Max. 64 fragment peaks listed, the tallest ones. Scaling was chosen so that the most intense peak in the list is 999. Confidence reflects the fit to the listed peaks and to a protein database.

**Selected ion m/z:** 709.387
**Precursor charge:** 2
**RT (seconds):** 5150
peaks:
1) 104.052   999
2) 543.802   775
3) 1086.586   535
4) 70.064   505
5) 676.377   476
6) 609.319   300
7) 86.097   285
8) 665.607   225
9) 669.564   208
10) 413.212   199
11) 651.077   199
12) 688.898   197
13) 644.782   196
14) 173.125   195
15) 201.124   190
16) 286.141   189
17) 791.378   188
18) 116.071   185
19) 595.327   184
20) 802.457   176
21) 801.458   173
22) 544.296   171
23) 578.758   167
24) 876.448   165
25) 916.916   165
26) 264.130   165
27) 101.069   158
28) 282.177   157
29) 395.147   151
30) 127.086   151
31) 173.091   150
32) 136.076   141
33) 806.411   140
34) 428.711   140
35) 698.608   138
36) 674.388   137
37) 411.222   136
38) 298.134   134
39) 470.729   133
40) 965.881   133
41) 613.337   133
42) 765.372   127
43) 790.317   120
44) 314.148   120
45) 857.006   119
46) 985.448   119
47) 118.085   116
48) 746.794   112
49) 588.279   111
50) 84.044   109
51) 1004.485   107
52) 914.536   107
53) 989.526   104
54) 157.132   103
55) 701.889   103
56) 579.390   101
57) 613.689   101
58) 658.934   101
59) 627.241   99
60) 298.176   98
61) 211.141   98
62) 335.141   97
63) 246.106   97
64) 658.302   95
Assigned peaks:
676.377,y6
876.448,y8 +AE
989.526,y9 +L
1086.586,y10 +P
543.802,y10^2+
609.319,y11^2+ +M
201.124,b2 +IS
613.337,b6
314.148,b3-H2O
595.327,b6-H2O
411.222,internal-PLAE
70.064,imm(P)
84.044,imm(E-H2O)
86.097,imm(L/I)
104.052,imm(M)
Candidate: ISMPLAEPFGISR
Estimated probability: 90%
Elemental formula: C64H104N16O18S; Share of listed intensity explained: 42%; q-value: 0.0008; Observed mass: 1416.759 Da; Order not shown by the fragments: I1-S2, P8-R13

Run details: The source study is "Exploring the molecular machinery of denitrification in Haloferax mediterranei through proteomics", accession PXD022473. The sample is from Haloferax mediterranei ATCC 33500. The study characterises the membrane proteome of the haloarchaeon Haloferax mediterranei grown anaerobically with nitrate (denitrifying conditions). Membranes were solubilised with Triton X-100 into micelles, which were enriched for denitrification enzymes by two anion-exchange chromatography steps, and the crude extract and eluates were analysed by LC-MS/MS. Cleaved with trypsin. Peptide fragmentation: CID.